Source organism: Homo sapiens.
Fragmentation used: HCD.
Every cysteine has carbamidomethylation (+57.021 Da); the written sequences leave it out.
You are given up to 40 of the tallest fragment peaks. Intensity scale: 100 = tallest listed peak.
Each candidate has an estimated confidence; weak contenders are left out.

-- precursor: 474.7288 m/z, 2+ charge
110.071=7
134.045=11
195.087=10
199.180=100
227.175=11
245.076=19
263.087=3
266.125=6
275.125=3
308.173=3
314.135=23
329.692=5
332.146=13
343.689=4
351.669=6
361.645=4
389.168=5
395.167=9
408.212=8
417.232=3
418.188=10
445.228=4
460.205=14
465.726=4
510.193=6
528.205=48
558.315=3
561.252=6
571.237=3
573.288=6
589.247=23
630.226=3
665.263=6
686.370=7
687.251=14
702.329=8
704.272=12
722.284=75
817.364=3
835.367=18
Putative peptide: LIGHHGAED [0.99]
PTMs: none
Elemental formula: C40H61N13O14
Measured neutral mass: 947.443 Da
Residues the ladder does not order: none
Ion assignments: 134.045 (y1 +D); 263.087 (y2 +E); 528.205 (y5 +HGA); 665.263 (y6 +H); 722.284 (y7 +G); 361.645 (y7++); 835.367 (y8 +I); 418.188 (y8++); 227.175 (b2 +LI); 558.315 (b5 +GHH); 308.173 (b6++ +G); 686.370 (b7 +A); 343.689 (b7++); 408.212 (b8++ +E); 245.076 (y2-H2O); 510.193 (y5-H2O); 704.272 (y7-H2O); 817.364 (y8-H2O); 199.180 (a2); 465.726 (p-H2O++); 195.087 (internal GH); 266.125 (internal HGA); 275.125 (internal HH); 332.146 (internal GHH); 389.168 (internal GHHG); 395.167 (internal HGAE); 445.228 (internal IGHH); 110.071 (Imm-H)